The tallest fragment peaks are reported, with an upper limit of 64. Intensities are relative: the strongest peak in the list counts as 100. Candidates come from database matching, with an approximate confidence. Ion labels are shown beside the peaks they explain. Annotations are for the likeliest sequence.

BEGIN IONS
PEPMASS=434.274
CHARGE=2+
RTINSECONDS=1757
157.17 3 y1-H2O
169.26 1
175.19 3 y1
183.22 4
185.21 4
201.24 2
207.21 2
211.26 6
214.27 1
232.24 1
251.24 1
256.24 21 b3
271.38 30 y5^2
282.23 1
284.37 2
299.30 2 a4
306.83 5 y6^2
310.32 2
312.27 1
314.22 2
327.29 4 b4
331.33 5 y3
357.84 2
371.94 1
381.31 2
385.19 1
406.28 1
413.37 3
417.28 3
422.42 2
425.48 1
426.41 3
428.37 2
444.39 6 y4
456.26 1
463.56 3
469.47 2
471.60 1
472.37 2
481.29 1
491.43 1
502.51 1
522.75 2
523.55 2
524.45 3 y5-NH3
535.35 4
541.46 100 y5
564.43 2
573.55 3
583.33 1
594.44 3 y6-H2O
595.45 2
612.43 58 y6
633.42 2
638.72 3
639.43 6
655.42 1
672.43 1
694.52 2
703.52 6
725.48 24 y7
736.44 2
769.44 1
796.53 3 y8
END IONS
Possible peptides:
* AAIAPLVGR (near certain)
PTMs: none; Molecular formula: C39H70N12O10; Theoretical neutral mass: 866.5338 Da; Share of listed intensity explained: 72%; Backbone bonds with an ion: 7 of 8; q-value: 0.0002; Measured neutral mass: 866.533 Da

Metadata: Sample details: run type: fraction series; organism: Candidatus Nanohaloarchaeum antarcticus with Halorubrum lacusprofundi (enrichment co-culture); material: cells (whole cell protein extract); extract: SDS-PAGE gel slice, in-gel trypsin digest; fraction: gel slice below 52 kDa. Digestion of the proteins employed trypsin. The data come from Orbitrap Fusion Lumos. The fragment scans are low resolution (about ±0.5 m/z).